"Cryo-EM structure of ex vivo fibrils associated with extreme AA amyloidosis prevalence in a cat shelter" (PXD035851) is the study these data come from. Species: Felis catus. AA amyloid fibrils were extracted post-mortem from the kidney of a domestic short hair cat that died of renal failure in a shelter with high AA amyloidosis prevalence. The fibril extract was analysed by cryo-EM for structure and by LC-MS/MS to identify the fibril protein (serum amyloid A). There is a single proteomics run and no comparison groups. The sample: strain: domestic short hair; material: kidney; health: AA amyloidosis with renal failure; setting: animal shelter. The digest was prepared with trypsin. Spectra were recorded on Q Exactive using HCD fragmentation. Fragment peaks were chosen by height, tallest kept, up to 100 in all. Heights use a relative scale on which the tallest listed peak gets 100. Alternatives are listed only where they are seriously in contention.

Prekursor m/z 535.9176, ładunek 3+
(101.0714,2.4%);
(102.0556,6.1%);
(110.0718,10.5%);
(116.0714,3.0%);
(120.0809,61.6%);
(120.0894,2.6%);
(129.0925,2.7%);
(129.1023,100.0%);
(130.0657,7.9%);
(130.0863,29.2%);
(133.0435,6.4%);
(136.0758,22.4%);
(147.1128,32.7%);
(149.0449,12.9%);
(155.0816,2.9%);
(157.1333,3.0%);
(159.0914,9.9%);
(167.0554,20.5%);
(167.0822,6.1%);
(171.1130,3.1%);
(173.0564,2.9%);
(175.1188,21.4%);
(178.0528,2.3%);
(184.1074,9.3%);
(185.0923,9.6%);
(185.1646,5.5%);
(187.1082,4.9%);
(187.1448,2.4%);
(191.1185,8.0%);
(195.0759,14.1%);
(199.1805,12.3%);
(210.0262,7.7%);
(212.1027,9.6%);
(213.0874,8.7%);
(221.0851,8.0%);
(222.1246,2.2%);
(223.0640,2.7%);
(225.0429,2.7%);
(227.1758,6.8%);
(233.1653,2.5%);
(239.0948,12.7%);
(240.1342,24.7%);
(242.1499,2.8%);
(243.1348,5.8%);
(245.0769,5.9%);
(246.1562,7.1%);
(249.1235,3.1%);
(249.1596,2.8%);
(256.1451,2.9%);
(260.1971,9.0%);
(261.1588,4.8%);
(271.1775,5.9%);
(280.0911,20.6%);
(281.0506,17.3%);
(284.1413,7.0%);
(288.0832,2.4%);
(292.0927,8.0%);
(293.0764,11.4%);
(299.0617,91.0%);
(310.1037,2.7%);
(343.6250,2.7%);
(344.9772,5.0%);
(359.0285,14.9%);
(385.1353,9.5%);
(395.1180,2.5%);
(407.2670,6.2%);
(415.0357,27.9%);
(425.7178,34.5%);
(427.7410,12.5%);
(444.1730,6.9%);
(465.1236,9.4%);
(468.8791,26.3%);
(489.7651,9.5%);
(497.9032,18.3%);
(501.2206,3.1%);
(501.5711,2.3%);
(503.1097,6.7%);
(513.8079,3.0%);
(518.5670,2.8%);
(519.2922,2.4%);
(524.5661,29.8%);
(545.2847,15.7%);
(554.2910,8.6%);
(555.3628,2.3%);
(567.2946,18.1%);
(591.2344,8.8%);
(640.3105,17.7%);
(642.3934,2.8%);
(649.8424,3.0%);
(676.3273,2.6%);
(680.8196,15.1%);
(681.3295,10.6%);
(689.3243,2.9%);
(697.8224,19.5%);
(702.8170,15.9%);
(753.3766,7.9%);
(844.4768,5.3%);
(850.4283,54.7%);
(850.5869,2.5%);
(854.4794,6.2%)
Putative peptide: NPDGDEKPWC[Carbamidomethyl]FIK
How sure: 0.99
Formula: C72H104N18O22S; Calculated monoisotopic mass: 1604.7293 Da; Precursor error: +1.0 ppm; Matched intensity: 44%; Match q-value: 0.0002; Protein: Hyaluronan binding protein 2 (HABP2, A0ABI7W268); Location: 246-258; Taxon: Felis catus; Observed mass: 1604.731 Da; Order not fixed by the main ion series: G4-D5
Fragment ions:
102.06 imm(E)
120.08 imm(F)
129.10 y1-H2O
130.09 y1-NH3
133.04 imm(C(cam))
147.11 y1
159.09 imm(W)
184.11 a2
195.08 b2-NH3
212.10 b2
260.20 y2
288.08 internal DGD
310.10 b3-NH3
385.14 internal PDGD
407.27 y3
425.72 y6 2+
444.17 internal PWC[Carbamidomethyl]
489.77 y7 2+
497.90 y12 3+
545.28 y8-H2O 2+
554.29 y8 2+
567.29 y4
591.23 b10-H2O 2+
640.31 y10 2+
697.82 y11 2+
753.38 y5
850.43 y6